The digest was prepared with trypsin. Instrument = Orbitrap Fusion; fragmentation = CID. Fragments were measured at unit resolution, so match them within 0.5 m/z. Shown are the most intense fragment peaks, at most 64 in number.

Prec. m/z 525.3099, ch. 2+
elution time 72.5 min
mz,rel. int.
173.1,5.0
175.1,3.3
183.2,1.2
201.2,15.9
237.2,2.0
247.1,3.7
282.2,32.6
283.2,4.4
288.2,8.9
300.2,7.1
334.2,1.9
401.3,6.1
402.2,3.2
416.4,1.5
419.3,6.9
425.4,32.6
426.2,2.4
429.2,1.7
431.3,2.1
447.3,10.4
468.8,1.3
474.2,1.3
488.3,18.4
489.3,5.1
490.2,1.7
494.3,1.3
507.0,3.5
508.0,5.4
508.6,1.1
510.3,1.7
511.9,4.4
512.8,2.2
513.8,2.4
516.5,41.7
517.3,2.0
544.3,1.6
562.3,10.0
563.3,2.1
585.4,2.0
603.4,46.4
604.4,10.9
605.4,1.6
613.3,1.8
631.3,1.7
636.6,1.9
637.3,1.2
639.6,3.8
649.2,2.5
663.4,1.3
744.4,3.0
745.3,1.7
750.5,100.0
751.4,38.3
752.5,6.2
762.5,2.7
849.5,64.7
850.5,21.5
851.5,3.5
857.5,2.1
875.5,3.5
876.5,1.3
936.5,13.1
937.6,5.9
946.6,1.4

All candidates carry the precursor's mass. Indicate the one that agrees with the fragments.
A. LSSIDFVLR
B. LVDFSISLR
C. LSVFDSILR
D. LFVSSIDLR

The answer is C. Count of matched b and y ions: 13 for A, 9 for B, 17 for C and 9 for D.

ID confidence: very strong
Ion assignments: 173.1 [a(2)], 175.1 [y(1)], 201.2 [b(2)], 282.2 [b(3)-H2O], 288.2 [y(2)], 300.2 [b(3)], 401.3 [y(3)], 419.3 [a(4)], 425.4 [y(7) 2+], 447.3 [b(4)], 488.3 [y(4)], 489.3 [y(4) iso1], 516.5 [parent-H2O 2+], 562.3 [b(5)], 563.3 [b(5) iso1], 585.4 [y(5)-H2O], 603.4 [y(5)], 604.4 [y(5) iso1], 744.4 [b(7)-H2O], 745.3 [b(7)-H2O iso1], 750.5 [y(6)], 751.4 [y(6) iso1], 762.5 [b(7)], 849.5 [y(7)], 850.5 [y(7) iso1], 857.5 [b(8)-H2O], 875.5 [b(8)], 876.5 [b(8) iso1], 936.5 [y(8)], 937.6 [y(8) iso1]